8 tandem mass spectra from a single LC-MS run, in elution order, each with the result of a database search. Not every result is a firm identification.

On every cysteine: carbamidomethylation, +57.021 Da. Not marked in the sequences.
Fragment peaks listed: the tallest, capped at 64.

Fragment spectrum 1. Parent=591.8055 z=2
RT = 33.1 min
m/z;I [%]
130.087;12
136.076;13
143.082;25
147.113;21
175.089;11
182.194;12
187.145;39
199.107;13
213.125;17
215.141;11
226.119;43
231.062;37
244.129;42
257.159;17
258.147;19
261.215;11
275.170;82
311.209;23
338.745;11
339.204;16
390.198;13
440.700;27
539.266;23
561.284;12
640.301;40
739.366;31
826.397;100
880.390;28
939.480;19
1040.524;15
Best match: AATISVSYDQK, 99%
Peaks accounted for:
130.087: y1-NH3
136.076: immonium Y
143.082: b2
147.113: y1
187.145: int TI-CO
215.141: int TI
226.119: b3-H2O
244.129: b3
258.147: y2-NH3
275.170: y2
339.204: b4-H2O
390.198: y3
640.301: y5
739.366: y6
826.397: y7
939.480: y8
1040.524: y9

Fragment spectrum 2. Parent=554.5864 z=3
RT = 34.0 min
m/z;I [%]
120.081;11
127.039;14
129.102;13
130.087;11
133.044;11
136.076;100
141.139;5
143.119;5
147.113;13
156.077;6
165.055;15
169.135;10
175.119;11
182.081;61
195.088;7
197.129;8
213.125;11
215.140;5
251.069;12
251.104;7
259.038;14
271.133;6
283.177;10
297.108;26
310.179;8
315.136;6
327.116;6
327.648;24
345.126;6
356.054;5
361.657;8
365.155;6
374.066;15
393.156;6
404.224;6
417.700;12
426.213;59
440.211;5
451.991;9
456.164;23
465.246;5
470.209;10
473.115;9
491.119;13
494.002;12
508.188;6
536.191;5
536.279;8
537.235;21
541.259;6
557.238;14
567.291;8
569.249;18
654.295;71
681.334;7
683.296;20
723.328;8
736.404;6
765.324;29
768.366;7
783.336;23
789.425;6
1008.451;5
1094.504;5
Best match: HGTCINT[-18.0106]IEPSCYK, 85%
Peaks accounted for:
129.102: y1-H2O
130.087: y1-NH3
133.044: immonium C(cam)
136.076: immonium Y
147.113: y1
169.135: int T[-18.0106]I-CO
195.088: b2
197.129: int T[-18.0106]I
310.179: y2
327.648: y5 2+
345.126: int PSC
440.211: b8 2+
456.164: b4
470.209: y3
508.188: int PSCY
541.259: a5
557.238: y4
569.249: b5
654.295: y5
683.296: b6
765.324: y6-H2O
783.336: y6
1008.451: b9

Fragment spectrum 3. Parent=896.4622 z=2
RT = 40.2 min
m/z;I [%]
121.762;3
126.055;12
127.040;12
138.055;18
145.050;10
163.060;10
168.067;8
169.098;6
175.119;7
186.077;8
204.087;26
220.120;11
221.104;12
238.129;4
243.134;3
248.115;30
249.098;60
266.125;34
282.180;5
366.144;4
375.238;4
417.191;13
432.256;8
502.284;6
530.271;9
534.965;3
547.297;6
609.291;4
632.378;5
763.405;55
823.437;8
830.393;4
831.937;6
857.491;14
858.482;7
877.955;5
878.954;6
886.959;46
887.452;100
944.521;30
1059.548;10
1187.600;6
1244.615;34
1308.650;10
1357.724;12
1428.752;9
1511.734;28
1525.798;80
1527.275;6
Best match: QHPALGQDSPQSLGSLR with an M+1 precursor, 99%
Peaks accounted for:
169.098: int PA
175.119: y1
238.129: a2
248.115: b2-H2O
249.098: b2-NH3
266.125: b2
282.180: int PAL
375.238: y3
417.191: b4-NH3
432.256: y4
530.271: y10 2+
547.297: b5
632.378: y6
763.405: y15 2+
830.393: b8-NH3
831.937: y16 2+
857.491: y8
886.959: precursor-H2O 2+
887.452: precursor-NH3 2+
944.521: y9
1059.548: y10
1187.600: y11
1244.615: y12
1357.724: y13
1428.752: y14
1525.798: y15

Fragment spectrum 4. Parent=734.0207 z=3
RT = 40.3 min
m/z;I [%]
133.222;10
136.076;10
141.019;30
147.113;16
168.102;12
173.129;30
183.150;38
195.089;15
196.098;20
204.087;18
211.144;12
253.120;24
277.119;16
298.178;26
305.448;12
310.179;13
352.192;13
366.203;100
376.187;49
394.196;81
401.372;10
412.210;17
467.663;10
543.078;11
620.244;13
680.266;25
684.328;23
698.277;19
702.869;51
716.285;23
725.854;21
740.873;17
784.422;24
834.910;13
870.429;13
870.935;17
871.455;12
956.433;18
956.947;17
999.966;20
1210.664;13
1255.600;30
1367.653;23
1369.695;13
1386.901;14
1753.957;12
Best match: VTSGDASTISDEAARLDAEYK with an M+1 precursor, 90%
Peaks accounted for:
136.076: immonium Y
147.113: y1
173.129: a2
310.179: y2
684.328: y12 2+
740.873: y13 2+
834.910: y15 2+
870.429: y16 2+
870.935: y16 2+ 13C
999.966: y19 2+
1367.653: y12

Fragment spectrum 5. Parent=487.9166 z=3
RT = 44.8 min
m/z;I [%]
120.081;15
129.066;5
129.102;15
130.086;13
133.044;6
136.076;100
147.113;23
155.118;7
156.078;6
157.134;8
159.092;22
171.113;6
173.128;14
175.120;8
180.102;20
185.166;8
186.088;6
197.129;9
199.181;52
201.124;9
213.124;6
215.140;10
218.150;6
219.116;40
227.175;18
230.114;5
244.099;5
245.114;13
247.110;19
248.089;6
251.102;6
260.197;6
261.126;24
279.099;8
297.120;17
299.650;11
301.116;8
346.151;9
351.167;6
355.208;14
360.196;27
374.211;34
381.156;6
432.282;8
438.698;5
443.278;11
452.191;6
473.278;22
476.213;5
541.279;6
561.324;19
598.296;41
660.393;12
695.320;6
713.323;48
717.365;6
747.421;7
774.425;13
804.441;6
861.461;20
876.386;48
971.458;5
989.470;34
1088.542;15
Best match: no peptide assigned

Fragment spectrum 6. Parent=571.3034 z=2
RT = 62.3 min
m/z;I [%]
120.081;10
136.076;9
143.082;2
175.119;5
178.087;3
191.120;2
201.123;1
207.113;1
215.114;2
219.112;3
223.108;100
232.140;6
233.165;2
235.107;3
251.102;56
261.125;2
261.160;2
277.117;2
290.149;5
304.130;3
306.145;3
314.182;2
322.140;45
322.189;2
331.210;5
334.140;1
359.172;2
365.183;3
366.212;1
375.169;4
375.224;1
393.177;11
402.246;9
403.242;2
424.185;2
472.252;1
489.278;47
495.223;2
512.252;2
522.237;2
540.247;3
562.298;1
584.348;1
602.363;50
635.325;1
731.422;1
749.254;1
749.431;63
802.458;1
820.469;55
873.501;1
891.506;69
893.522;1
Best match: SYAAFLSAVGR, 99%
Peaks accounted for:
120.081: immonium F
136.076: immonium Y
143.082: int AA
175.119: y1
191.120: int AF-CO
201.123: int LS
207.113: int YA-CO
215.114: y2-NH3
219.112: int AF
223.108: a2
232.140: y2
233.165: int FL-CO
235.107: int YA
251.102: b2
261.160: int FL
290.149: int AAF
304.130: b3-H2O
306.145: int YAA
314.182: y3-NH3
322.140: b3
331.210: y3
365.183: a4
366.212: y7-H2O 2+
375.169: b4-H2O
375.224: y7 2+
393.177: b4
402.246: y4
472.252: y5-NH3
489.278: y5
512.252: a5
522.237: b5-H2O
540.247: b5
562.298: precursor-H2O 2+
584.348: y6-H2O
602.363: y6
635.325: b6-H2O
731.422: y7-H2O
749.431: y7
802.458: y8-H2O
820.469: y8
873.501: y9-H2O
891.506: y9

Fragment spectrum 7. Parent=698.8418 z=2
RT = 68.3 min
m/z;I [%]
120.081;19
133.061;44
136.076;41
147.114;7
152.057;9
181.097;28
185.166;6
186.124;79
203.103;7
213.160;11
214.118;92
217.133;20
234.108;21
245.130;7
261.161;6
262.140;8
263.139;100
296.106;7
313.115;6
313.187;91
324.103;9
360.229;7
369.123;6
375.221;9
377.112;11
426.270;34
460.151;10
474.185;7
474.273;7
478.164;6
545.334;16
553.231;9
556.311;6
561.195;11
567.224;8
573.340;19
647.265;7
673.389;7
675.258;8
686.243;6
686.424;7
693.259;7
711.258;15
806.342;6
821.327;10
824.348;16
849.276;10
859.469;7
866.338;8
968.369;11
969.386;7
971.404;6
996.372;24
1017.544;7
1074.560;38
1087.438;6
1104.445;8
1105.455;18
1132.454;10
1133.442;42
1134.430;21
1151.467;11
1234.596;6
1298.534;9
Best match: NVVLFIGDGM[+15.9949]TTN, 99%
Peaks accounted for:
120.081: immonium F
133.061: y1
185.166: int VL-CO
186.124: a2
203.103: int TT
213.160: int VL
214.118: b2
234.108: y2
261.161: int LF
313.187: b3
360.229: int VLF
377.112: int GDGM[+15.9949]
426.270: b4
556.311: b5-NH3
573.340: b5
647.265: y7-CH4SO
686.424: b6
711.258: y7
806.342: y8-H2O
824.348: y8
971.404: y9

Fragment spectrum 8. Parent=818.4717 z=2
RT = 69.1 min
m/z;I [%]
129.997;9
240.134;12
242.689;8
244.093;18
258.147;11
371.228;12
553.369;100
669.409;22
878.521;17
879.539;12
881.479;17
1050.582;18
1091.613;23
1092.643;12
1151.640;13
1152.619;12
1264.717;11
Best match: VGTIITGDPLDPPVLK with an M+1 precursor, 90%
Peaks accounted for:
240.134: b3-H2O
258.147: b3
371.228: b4
553.369: y5
878.521: y8
1050.582: y10
1151.640: y11
1264.717: y12

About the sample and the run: The study covers Lathyrus oleraceus and Aspergillus oryzae RIB40. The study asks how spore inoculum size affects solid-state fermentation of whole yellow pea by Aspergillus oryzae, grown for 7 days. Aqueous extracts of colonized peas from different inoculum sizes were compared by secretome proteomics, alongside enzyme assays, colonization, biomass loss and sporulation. Conditions of this sample: material: aqueous extract of colonized pea; time: 7 days; medium: whole yellow pea (solid-state fermentation). Enzyme used for proteolysis: trypsin. The experiment used Orbitrap Exploris 480 as its mass spectrometer.